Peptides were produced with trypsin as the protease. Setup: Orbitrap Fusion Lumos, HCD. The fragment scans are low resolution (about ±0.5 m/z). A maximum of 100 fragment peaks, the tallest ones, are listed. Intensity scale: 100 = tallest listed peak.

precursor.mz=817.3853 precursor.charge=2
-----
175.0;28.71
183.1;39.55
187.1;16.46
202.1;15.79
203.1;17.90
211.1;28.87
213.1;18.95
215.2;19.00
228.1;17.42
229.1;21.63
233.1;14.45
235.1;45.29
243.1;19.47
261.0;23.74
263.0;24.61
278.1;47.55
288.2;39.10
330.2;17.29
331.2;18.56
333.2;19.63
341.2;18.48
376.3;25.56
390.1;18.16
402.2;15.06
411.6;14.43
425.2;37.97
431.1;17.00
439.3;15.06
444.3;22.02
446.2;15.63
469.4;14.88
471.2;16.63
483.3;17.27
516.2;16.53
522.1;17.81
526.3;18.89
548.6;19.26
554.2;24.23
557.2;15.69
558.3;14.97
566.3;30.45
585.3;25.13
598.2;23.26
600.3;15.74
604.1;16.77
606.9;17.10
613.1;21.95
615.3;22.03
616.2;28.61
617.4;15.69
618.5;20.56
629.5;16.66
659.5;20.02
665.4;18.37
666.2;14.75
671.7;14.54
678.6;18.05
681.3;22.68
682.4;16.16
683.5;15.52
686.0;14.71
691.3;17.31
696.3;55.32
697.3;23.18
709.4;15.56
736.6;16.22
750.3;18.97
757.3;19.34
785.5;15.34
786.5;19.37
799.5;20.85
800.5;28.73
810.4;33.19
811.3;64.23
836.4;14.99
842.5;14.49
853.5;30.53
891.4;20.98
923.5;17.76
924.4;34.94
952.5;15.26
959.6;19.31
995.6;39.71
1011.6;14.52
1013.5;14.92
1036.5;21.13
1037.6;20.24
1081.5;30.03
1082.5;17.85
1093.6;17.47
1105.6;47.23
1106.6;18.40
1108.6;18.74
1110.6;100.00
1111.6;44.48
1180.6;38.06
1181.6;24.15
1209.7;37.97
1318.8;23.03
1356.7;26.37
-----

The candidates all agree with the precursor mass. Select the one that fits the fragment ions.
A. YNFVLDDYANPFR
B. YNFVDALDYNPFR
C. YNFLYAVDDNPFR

Best fit: B
Counting the matched b and y ions gives 8 for A, 11 for B and 7 for C.

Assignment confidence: 0.99
Peak labels: 175.0 y1+; 696.3 y5+; 811.3 y6+; 924.4 y7+; 995.6 y8+; 1110.6 y9+; 1209.7 y10+; 1356.7 y11+; 278.1 b2+; 425.2 b3+; 402.2 y3-NH3+; 261.0 b2-NH3+; 697.3 y5+ iso1; 1111.6 y9+ iso1